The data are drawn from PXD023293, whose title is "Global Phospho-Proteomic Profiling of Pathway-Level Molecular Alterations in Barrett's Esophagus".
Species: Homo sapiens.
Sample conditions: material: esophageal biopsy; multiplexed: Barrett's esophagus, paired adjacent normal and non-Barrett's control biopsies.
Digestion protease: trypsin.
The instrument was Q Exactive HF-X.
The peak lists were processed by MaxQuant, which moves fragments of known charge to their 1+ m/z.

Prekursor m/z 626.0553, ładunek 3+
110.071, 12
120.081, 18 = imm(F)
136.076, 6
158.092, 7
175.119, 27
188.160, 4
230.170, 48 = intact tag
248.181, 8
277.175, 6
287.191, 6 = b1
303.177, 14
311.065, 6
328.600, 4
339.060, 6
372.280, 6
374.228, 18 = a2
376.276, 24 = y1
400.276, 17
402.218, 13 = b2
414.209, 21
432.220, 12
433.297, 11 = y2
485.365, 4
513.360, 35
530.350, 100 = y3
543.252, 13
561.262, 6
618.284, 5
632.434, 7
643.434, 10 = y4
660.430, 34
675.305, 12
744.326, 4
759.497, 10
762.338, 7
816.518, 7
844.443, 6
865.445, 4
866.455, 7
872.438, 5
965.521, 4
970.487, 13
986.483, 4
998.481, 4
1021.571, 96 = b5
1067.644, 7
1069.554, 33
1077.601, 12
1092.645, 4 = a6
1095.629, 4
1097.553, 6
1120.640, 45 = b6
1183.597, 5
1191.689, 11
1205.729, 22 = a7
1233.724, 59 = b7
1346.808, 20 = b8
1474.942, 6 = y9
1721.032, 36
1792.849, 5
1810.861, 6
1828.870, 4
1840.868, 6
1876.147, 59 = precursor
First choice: (+229.16)-GDFK(+229.16)DVLIPGK(+229.16) (secure)
Modified residues: a TMT 6/10/11-plex tag on the N-terminus, a TMT 6/10/11-plex tag on K4 and a TMT 6/10/11-plex tag on K11; Monoisotopic mass: 1875.1438 Da; Precursor mass error: +0.1 ppm; Explained intensity: 54%; Backbone bonds with an ion: 8 of 10; Protein match: Endoplasmic reticulum resident protein 44 (ERP44, Q9BS26); Position in protein: 333-343; Measured neutral mass: 1875.144 Da; Residues whose order the peaks leave open: F3-D5